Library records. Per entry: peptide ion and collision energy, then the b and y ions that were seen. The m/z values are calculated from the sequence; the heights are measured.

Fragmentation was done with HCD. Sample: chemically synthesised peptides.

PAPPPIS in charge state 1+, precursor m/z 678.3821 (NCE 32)
169.097|50 b(2),266.150|30 b(3),316.187|100 y(3),363.203|40 b(4),413.239|509 y(4),
510.292|999 y(5),581.329|20 y(6)

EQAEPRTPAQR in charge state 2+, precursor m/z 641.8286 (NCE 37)
175.119|390 y(1),258.108|190 b(2),329.146|120 b(3),413.238|999 y(7)^2,458.188|40 b(4),
471.267|160 y(4),477.759|30 y(8)^2,513.278|40 y(9)^2,572.315|110 y(5),577.307|250 y(10)^2,
812.390|30 b(7),825.469|20 y(7),980.480|70 b(9),1108.538|140 b(10)

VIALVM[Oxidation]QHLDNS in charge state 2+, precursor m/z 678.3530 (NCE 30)
106.050|30 y(1),213.160|999 b(2),220.093|60 y(2),284.197|919 b(3),397.281|200 b(4),
480.216|70 y(8)^2,536.758|50 y(9)^2,572.277|70 y(10)^2,585.263|200 y(5),713.321|70 y(6),
860.357|350 y(7),908.502|30 b(8),959.425|420 y(8),1072.509|240 y(9),1136.613|40 b(10),
1143.546|679 y(10),1256.630|20 y(11)

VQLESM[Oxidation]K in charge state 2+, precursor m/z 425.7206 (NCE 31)
147.113|146 y(1),228.134|816 b(2),294.148|231 y(2),312.157|73 y(5)^2,341.218|49 b(3),
381.180|767 y(3),510.223|366 y(4),623.307|999 y(5),751.365|183 y(6)

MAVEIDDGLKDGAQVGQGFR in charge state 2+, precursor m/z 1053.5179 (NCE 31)
175.119|143 y(1),203.085|642 b(2),302.153|476 b(3),322.187|48 y(2),379.209|190 y(3),
431.196|523 b(4),507.267|71 y(4),544.280|95 b(5),564.289|404 y(5),581.802|119 y(11)^2,
659.307|71 b(6),663.357|214 y(6),666.855|214 y(13)^2,724.368|166 y(14)^2,774.334|71 b(7),
781.882|190 y(15)^2,791.416|143 y(7),831.355|95 b(8),838.424|262 y(16)^2,862.453|119 y(8),
902.945|262 y(17)^2,919.474|999 y(9),944.439|48 b(9),952.479|190 y(18)^2,987.998|119 y(19)^2,
1034.501|833 y(10),1162.596|571 y(11),1187.561|119 b(11),1275.680|143 y(12),1332.702|571 y(13),
1447.729|285 y(14),1542.747|48 b(15),1562.756|500 y(15),1675.840|166 y(16),1804.882|119 y(17)

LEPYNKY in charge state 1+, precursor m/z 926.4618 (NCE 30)
310.176|160 y(2),340.187|50 b(3),424.219|290 y(3),587.282|60 y(4),617.293|40 b(5),
684.335|999 y(5),745.388|30 b(6),813.378|40 y(6)

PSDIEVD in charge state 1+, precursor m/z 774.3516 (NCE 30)
185.092|30 b(2),233.113|30 y(2),300.119|559 b(3),362.156|20 y(3),413.203|490 b(4),
475.240|20 y(4),542.246|999 b(5),641.314|589 b(6)

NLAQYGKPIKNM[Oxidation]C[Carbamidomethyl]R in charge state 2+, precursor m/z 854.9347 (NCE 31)
175.119|80 y(1),228.134|719 b(2),299.171|480 b(3),335.150|40 y(2),427.230|280 b(4),
560.292|40 y(9)^2,590.293|160 b(5),596.228|120 y(4),641.823|120 y(10)^2,647.315|80 b(6),
705.853|80 y(11)^2,724.323|120 y(5),741.371|320 y(12)^2,775.410|40 b(7),797.913|80 y(13)^2,
837.407|80 y(6),872.462|80 b(8),934.460|999 y(7),1062.555|80 y(8),1119.576|360 y(9),
1282.640|200 y(10),1410.698|120 y(11),1481.735|40 y(12)

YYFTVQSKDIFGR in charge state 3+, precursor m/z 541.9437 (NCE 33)
175.119|60 y(1),232.140|80 y(2),327.134|180 b(2),379.209|140 y(3),411.727|30 y(7)^2,
475.756|140 y(8)^2,492.293|250 y(4),525.291|350 y(9)^2,575.814|490 y(10)^2,607.320|290 y(5),
649.349|999 y(11)^2,730.880|270 y(12)^2,735.415|180 y(6),822.447|619 y(7),950.505|450 y(8),
1049.574|210 y(9),1150.621|90 y(10)